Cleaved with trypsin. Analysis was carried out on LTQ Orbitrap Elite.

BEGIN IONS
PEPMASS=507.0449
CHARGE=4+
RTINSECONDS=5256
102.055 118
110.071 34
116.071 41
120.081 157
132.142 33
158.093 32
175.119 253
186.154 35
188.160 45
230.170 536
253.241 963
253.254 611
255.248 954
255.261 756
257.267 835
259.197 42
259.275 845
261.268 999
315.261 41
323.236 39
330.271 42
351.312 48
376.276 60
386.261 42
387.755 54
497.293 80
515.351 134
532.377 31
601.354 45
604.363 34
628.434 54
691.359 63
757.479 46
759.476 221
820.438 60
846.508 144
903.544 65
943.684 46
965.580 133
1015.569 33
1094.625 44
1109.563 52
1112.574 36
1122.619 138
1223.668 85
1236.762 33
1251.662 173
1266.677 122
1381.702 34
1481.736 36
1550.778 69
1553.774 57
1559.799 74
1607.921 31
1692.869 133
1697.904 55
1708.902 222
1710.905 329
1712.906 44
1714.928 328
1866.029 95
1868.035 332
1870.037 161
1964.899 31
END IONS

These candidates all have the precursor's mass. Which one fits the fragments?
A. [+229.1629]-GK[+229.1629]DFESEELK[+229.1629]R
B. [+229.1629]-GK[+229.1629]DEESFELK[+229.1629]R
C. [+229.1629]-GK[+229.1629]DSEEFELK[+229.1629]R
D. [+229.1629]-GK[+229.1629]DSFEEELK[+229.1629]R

[+229.1629]-GK[+229.1629]DSFEEELK[+229.1629]R, listed as D. Per candidate, the matched b and y ions number 11 for A, 9 for B, 10 for C and 13 for D.

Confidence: confident, 99%
Annotated peaks: 102.055: imm. E | 120.081: imm. F | 158.093: y1-NH3 | 175.119: y1 | 230.170: intact tag | 259.197: a1 | 323.236: y3 2+ | 387.755: y4 2+ | 497.293: b5 2+ | 515.351: y2-NH3 | 532.377: y2 | 628.434: y3-NH3 | 691.359: y9 2+ | 757.479: y4-NH3 | 759.476: b3 | 846.508: b4 | 903.544: y5 | 1015.569: y6-NH3 | 1094.625: a6 | 1122.619: b6 | 1223.668: a7 | 1251.662: b7 | 1266.677: y8 | 1381.702: y9